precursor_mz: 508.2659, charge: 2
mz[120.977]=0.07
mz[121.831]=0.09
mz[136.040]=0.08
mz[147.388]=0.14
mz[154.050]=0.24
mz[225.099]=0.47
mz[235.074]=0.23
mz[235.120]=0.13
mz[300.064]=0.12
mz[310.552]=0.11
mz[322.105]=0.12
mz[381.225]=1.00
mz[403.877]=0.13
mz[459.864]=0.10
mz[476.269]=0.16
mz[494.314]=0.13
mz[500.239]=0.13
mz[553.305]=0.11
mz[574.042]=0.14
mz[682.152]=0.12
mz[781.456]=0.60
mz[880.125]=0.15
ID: SM(ox)STVIPHK (0.99)
Chemical formula: C43H74N12O14S
Monoisotopic mass: 1014.5168 Da
Precursor mass error: +0.4 ppm
Explained intensity: 49%
Backbone bonds with an ion: 3 of 8
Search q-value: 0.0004
Organism: Trichoplusia ni
Observed mass: 1014.517 Da
Order taken from the database: S1-M2, T4-I6, P7-K9
Ions assigned: [(381.225, "y3"), (781.456, "y7"), (235.074, "b2"), (476.269, "precursor-CH4SO(2+)"), (235.120, "internal-PH"), (322.105, "b3")]

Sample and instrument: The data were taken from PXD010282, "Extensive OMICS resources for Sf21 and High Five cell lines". Species in the dataset: Spodoptera frugiperda and Trichoplusia ni. Experimental condition: strain: High Five; material: cells; extract: tryptic peptides, high pH reversed-phase prefractionated; method: MaxQuant Andromeda peak list, HCD FTMS. Protein cleavage by trypsin. Peaks come from MaxQuant's processed lists, in which most multiply charged fragments are given as 1+.